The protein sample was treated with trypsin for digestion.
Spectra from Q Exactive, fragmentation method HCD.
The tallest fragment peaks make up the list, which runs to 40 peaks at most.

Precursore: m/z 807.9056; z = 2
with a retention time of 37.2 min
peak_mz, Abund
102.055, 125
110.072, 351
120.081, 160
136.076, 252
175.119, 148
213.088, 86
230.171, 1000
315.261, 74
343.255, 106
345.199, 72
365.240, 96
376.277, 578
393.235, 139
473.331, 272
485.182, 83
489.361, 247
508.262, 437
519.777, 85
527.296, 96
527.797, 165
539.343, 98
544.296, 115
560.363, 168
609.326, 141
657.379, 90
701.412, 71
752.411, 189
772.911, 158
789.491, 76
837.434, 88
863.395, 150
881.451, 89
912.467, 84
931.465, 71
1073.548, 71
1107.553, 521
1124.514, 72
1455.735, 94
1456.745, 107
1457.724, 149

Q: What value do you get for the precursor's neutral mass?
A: With 1.00728 as the proton mass, (m/z − 1.00728) × 2 = 1613.797 Da.

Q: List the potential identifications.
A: (tmt)-YDPEEPIYFGR
Assignment confidence: high, 99%

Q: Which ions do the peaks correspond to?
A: 175.119: y1, 752.411: y6, 881.451: y7, 1107.553: y9, 393.235: b1, 508.262: b2, 863.395: b5, 1073.548: b7, 365.240: a1, 102.055: immonium E, 120.081: immonium F, 136.076: immonium Y, 230.171: whole tag

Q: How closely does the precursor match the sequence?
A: Compared with the calculated m/z (807.9037), the error amounts to +2.3 ppm.